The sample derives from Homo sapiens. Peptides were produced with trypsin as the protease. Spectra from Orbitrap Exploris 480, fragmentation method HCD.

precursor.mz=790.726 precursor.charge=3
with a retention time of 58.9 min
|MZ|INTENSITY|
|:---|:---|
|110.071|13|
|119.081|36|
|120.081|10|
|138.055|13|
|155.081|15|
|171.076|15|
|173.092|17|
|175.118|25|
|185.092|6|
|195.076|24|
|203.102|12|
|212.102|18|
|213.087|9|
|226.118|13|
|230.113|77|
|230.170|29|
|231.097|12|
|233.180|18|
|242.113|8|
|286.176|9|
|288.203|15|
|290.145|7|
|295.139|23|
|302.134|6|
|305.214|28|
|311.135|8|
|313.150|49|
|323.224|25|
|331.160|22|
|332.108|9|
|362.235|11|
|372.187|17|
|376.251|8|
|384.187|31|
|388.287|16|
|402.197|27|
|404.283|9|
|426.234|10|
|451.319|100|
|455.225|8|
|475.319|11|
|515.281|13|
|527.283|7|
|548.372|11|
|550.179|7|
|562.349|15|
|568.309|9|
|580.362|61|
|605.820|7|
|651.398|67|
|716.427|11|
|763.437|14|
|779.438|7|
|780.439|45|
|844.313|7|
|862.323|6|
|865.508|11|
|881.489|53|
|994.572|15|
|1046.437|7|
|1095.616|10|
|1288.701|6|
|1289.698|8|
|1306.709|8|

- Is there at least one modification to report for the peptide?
  Yes. Reportable: oxidation on M10 and a TMTpro tag on K19.

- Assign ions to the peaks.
  155.081  internal TA-H2O
173.092  internal TA
203.102  internal TE-CO
212.102  b2-H2O+
213.087  b2-NH3+
230.113  b2+
231.097  internal TE
286.176  internal TAI
302.134  internal TEA
305.214  intact tag
313.150  b3-H2O+
331.160  b3+
332.108  internal SED
384.187  b4-H2O+
402.197  b4+
426.234  internal PNTL
451.319  y1+
515.281  b5+
527.283  internal PNTLT
562.349  y2-H2O+
568.309  b6-H2O+
580.362  y2+
651.398  y3+
780.439  y4+
881.489  y5+
994.572  y6+
1046.437  b10-H2O+
1095.616  y7+
1288.701  y9-H2O+
1289.698  y9-NH3+
1306.709  y9+

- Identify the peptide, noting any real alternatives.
  TQTAIASEDM[+15.9949]PNTLTEAEK[+304.2071]
Probability correct: 0.98

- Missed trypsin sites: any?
  It has none.

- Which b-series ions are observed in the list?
  b2, b3, b4 and b5.

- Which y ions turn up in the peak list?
  y1, y2, y3, y4, y5, y6, y7 and y9.